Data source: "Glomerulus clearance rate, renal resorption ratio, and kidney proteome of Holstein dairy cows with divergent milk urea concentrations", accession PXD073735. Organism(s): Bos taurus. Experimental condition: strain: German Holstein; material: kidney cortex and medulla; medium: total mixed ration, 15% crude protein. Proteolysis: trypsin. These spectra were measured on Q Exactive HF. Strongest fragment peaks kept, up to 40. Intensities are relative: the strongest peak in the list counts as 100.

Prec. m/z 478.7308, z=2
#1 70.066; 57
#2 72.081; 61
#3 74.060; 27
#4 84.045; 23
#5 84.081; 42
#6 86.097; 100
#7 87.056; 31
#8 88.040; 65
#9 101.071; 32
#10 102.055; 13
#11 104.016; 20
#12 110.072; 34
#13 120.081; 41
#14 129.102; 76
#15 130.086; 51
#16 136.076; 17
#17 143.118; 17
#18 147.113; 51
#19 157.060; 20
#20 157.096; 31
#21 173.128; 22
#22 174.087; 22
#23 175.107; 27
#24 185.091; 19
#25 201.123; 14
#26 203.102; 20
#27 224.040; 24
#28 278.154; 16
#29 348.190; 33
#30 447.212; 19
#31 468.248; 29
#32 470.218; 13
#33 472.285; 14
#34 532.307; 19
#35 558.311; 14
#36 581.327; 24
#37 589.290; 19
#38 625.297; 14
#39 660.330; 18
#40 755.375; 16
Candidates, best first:
  NSC[+71.0371]ISSFK [firm]
Share of listed intensity explained: 41%
Bond coverage: 4 of 7
Protein's organism: Bos taurus
Residues the ladder does not order: N1-S2, S5-F7
Explained peaks:
| m/z | ion |
|---|---|
| 147.113 | y1 |
| 468.248 | y4 |
| 581.327 | y5 |
| 755.375 | y6 |
| 129.102 | y1-H2O |
| 130.086 | y1-NH3 |
| 87.056 | a1 |
| 174.087 | a2 |
| 470.218 | p-NH3²⁺ |
| 84.081 | Imm-K-NH3 |
| 86.097 | Imm-L/I |
| 120.081 | Imm-F |